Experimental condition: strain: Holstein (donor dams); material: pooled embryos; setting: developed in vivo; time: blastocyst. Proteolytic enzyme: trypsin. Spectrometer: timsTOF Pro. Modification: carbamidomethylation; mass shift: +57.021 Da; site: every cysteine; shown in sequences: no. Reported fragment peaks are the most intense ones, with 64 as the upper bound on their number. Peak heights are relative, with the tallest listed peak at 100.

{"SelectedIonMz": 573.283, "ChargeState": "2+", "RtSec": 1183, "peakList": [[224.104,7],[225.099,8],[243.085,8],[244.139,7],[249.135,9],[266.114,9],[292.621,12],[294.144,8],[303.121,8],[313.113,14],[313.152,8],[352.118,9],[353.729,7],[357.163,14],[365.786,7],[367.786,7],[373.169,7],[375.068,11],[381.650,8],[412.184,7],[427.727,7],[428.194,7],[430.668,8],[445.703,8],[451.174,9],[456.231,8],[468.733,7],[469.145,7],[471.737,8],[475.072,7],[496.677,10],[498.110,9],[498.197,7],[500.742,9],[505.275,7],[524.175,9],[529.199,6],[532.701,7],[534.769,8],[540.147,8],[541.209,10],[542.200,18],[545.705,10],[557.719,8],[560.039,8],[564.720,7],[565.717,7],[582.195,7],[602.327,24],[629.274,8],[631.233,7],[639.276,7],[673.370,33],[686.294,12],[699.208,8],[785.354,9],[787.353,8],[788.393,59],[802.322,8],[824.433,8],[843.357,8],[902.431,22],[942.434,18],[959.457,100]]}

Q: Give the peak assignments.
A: y4 = 505.275 | y5 +P = 602.327 | y6 +A = 673.370 | y7 +D = 788.393 | y8 +N = 902.431 | y9 +G = 959.457 | y9-NH3 = 942.434 | int. APCV = 428.194

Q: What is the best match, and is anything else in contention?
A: SVGNDAPCVVK 99%